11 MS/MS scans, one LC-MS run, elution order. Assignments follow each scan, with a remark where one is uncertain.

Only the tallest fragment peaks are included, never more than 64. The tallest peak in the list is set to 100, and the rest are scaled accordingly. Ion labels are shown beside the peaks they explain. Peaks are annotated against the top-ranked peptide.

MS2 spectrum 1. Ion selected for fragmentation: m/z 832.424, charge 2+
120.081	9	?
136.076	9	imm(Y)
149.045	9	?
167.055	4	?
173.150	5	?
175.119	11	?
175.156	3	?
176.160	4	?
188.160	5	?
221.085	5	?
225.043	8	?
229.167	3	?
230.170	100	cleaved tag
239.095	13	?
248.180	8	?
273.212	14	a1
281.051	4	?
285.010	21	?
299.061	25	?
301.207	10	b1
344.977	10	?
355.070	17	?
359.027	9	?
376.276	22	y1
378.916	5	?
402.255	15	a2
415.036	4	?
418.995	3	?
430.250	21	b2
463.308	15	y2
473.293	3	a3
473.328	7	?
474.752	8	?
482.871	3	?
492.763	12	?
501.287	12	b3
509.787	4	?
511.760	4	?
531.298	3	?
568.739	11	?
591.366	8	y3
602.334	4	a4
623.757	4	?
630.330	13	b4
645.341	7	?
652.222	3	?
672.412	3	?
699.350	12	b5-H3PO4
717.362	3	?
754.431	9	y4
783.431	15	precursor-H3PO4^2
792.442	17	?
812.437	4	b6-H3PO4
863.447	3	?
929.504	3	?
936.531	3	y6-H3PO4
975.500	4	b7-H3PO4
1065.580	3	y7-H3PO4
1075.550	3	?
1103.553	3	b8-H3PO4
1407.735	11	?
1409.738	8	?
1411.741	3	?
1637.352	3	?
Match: (+229.16)-AEAES(+79.97)LYQSK(+229.16)
Estimated confidence: confident
Matched intensity: 50%
Measured neutral mass: 1662.833 Da

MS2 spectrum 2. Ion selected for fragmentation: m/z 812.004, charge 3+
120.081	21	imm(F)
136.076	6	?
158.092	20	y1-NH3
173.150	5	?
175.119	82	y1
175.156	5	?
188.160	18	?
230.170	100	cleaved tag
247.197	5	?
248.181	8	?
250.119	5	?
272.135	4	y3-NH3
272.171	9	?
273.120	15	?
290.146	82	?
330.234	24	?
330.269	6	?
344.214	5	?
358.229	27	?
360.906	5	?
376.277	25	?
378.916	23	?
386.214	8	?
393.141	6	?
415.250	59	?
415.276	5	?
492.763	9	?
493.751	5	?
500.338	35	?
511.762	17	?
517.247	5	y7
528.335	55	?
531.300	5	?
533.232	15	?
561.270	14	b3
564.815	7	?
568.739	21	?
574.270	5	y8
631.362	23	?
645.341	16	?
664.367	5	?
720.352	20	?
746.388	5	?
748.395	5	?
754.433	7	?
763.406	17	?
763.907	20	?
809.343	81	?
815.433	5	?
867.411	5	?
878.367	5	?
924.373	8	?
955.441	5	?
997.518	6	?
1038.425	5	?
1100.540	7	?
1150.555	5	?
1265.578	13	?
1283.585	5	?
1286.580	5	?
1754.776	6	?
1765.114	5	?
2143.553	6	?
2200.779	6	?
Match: (+229.16)-DTDFS(+79.97)AESPDLEEDGGGGGGGR
Estimated confidence: tentative
Close rivals: (+229.16)-DTDFSAES(+79.97)PDLEEDGGGGGGGR (doubtful)
Measured neutral mass: 2432.990 Da

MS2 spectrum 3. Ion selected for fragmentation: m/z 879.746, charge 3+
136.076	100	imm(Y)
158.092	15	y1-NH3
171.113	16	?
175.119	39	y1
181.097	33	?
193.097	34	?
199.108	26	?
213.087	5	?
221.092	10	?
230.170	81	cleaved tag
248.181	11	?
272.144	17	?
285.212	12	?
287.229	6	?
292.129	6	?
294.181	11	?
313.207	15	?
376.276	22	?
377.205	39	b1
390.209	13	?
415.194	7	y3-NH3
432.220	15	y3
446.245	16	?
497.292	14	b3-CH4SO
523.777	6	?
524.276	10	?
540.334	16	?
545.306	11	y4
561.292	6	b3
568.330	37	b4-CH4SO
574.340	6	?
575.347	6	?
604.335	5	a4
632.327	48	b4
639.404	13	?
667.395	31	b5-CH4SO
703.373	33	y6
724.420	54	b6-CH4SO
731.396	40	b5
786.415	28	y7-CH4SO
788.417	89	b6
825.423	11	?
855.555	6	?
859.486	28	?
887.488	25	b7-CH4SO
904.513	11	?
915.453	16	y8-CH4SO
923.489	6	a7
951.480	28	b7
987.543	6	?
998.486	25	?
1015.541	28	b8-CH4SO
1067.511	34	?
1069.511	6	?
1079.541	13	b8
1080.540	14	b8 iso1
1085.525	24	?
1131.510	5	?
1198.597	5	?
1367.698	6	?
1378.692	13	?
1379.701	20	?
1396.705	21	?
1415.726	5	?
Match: (+229.16)-M(+15.99)PSAVGYQPTLS(+79.97)TEM(+15.99)GTLQER
Estimated confidence: tentative
Close rivals: (+229.16)-M(+15.99)PSAVGYQPTLST(+79.97)EM(+15.99)GTLQER (doubtful); (+229.16)-M(+15.99)PSAVGYQPT(+79.97)LSTEM(+15.99)GTLQER (doubtful)
Measured neutral mass: 2636.216 Da

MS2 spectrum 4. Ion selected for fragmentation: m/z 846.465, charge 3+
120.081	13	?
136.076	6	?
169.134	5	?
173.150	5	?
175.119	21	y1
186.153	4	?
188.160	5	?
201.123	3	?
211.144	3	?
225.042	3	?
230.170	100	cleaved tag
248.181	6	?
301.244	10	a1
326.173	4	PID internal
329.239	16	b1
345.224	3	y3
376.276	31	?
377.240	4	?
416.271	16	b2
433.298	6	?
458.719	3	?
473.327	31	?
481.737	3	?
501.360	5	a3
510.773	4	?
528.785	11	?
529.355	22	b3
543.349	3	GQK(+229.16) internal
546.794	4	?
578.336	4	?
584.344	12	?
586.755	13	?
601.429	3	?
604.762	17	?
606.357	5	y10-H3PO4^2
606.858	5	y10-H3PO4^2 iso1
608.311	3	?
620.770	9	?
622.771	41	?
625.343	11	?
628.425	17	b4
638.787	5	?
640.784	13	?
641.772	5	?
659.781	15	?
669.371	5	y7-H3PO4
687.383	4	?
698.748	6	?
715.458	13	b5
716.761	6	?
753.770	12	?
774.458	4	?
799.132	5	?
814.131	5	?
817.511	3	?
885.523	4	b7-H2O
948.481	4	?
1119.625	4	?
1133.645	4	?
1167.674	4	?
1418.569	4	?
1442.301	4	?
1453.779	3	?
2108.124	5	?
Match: (+229.16)-VSLVSTSPIDGQK(+229.16)PGTS(+79.97)GLR
Estimated confidence: tentative
Close rivals: (+229.16)-VSLVSTSPIDGQK(+229.16)PGT(+79.97)SGLR (doubtful); (+229.16)-VSLVSTS(+79.97)PIDGQK(+229.16)PGTSGLR (doubtful)
Measured neutral mass: 2536.373 Da

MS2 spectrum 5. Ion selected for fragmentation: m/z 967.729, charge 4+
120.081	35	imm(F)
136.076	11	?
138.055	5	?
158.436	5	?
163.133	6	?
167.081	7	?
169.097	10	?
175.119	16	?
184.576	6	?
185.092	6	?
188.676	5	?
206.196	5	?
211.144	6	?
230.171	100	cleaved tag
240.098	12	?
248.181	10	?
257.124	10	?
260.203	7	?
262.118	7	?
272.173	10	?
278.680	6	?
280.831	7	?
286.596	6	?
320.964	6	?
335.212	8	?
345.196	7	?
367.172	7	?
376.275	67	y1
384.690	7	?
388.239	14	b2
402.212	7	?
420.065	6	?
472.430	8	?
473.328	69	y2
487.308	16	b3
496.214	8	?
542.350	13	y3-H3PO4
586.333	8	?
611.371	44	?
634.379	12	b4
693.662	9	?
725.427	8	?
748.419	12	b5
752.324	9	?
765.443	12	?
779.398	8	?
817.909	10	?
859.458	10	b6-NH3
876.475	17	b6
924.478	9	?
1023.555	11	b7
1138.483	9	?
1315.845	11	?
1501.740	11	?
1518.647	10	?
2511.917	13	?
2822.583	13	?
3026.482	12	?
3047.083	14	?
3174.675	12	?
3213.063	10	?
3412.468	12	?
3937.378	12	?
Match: (+229.16)-SAVFNQFQQQQQQQQSM(+15.99)LSPINTSFSS(+79.97)PK(+229.16)
Estimated confidence: leaning
Measured neutral mass: 3866.887 Da

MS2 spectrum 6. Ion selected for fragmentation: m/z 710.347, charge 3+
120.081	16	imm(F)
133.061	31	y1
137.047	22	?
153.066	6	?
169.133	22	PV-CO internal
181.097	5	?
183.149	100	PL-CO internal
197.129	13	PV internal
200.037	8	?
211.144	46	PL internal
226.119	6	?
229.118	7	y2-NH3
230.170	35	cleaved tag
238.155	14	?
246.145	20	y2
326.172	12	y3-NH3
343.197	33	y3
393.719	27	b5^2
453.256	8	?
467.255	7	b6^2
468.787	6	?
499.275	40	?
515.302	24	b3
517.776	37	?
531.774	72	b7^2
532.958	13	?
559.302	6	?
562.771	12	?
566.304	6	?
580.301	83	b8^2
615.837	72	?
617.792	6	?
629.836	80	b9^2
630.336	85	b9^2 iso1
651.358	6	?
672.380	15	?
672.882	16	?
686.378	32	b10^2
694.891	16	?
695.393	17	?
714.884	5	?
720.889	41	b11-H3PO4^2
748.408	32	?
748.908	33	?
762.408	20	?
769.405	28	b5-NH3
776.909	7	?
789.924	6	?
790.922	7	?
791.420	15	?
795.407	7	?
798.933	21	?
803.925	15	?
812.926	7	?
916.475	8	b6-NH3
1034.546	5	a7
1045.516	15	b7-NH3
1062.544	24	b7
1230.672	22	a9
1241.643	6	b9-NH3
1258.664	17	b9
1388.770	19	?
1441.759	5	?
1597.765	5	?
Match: (+229.16)-GIDRDFEPVLS(+79.97)M(+15.99)TPLN
Estimated confidence: fairly confident
Close rivals: (+229.16)-GIDRDFEPVLSM(+15.99)T(+79.97)PLN (doubtful)
Matched intensity: 63%
Measured neutral mass: 2128.019 Da

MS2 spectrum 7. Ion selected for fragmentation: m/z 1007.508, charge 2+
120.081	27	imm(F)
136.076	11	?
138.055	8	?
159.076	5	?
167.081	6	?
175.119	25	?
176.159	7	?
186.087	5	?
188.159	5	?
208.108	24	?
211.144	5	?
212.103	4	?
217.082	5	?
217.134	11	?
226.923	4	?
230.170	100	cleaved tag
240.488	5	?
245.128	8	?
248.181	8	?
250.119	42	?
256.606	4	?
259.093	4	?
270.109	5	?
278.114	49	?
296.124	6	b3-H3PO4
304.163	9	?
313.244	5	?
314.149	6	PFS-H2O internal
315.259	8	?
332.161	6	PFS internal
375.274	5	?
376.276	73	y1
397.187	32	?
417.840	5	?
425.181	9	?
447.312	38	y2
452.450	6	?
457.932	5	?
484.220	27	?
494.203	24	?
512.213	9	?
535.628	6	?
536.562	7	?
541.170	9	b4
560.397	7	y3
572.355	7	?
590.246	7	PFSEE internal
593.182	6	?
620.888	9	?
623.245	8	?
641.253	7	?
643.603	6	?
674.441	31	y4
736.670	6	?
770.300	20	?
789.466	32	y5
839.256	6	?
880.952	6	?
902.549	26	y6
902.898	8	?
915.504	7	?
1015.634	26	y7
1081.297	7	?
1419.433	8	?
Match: (+42.01)-SS(+79.97)PFSEEILIDNLAK(+229.16)
Estimated confidence: leaning
Close rivals: (+42.01)-SSPFS(+79.97)EEILIDNLAK(+229.16) (doubtful); (+42.01)-S(+79.97)SPFSEEILIDNLAK(+229.16) (doubtful)
Measured neutral mass: 2013.001 Da

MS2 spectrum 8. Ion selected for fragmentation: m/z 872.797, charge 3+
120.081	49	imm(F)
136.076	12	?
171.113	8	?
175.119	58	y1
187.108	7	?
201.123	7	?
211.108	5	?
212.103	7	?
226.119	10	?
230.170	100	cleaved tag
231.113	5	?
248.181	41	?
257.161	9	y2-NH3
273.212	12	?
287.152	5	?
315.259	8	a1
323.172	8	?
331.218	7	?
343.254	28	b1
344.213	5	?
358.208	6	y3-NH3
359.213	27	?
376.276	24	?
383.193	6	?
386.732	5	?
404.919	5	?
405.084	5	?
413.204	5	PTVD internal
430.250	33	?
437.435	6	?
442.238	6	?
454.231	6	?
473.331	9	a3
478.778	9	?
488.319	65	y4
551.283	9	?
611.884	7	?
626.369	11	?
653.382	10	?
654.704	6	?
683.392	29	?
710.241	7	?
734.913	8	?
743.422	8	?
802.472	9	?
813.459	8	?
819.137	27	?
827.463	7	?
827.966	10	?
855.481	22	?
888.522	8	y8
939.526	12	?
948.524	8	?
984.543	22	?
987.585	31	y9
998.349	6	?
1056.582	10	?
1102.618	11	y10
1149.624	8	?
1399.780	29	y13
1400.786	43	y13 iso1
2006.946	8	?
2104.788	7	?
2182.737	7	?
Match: (+229.16)-LTGM(+15.99)S(+79.97)FRVPTVDVSVVDLTVR
Estimated confidence: tentative
Close rivals: (+229.16)-LT(+79.97)GM(+15.99)SFRVPTVDVSVVDLTVR (tentative)
Measured neutral mass: 2615.369 Da

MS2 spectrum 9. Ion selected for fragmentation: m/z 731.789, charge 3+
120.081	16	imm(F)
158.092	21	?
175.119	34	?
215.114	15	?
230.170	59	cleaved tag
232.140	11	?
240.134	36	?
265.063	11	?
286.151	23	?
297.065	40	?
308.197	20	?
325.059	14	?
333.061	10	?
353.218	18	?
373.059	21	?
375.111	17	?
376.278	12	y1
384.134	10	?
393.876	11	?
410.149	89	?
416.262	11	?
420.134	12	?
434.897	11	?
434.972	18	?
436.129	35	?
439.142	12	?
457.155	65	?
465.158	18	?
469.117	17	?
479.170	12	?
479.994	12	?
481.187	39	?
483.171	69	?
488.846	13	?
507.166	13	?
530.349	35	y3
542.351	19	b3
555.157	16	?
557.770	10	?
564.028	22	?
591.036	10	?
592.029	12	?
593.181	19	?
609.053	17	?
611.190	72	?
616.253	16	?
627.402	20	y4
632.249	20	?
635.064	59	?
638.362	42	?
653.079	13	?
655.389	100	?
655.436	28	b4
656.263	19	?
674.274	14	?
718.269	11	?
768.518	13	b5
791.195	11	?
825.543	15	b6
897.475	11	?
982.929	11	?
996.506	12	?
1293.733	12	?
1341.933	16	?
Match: (+229.16)-IAQIIGPVLDVAFPPGK(+229.16)
Estimated confidence: fairly confident
Matched intensity: 14%
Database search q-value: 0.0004
Measured neutral mass: 2192.345 Da

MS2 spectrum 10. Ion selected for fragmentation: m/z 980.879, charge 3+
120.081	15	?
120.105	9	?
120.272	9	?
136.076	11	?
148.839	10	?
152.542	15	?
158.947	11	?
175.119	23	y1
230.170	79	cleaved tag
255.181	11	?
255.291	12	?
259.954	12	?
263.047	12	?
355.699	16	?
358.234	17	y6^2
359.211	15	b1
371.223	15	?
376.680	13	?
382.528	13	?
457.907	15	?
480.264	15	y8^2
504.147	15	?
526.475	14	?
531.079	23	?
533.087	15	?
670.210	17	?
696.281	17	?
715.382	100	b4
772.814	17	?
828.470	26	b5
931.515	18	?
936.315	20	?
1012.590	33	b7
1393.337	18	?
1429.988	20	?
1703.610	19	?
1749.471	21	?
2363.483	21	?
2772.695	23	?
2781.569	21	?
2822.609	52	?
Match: (+229.16)-ELQDIIAILGLDELSEEDRLTVAR
Estimated confidence: fairly confident
Matched intensity: 36%
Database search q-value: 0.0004
Measured neutral mass: 2939.615 Da

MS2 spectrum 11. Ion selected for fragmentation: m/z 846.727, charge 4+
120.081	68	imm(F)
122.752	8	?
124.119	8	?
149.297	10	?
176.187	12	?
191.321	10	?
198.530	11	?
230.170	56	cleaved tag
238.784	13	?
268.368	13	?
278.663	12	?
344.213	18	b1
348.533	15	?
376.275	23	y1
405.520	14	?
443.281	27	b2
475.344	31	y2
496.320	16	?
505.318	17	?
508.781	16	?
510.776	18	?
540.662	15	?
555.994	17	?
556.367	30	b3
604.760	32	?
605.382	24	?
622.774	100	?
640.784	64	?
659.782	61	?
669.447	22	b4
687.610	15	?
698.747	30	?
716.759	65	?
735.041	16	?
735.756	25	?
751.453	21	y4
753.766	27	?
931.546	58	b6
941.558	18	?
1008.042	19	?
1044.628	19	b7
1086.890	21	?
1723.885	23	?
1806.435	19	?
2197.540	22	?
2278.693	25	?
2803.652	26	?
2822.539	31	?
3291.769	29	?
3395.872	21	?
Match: (+229.16)-NVLIFDLGGGTFDVSLLTIEEGIFEVK(+229.16)
Estimated confidence: fairly confident
Matched intensity: 28%
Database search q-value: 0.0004
Measured neutral mass: 3382.879 Da

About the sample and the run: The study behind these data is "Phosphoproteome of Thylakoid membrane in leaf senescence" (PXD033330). Organism(s): Arabidopsis thaliana. The study asks how the thylakoid kinase STN7 affects leaf senescence in Arabidopsis. Thylakoid membrane proteomes and phosphoproteomes from wild type and stn7 mutant leaves across senescence were compared using 6-plex TMT labelling, with all conditions mixed in each run. Experimental condition: material: leaf thylakoid membrane; extract: phosphopeptides (Fe3+-NTA IMAC enrichment); fraction: 03. The digestion used trypsin. Source instrument: Q Exactive.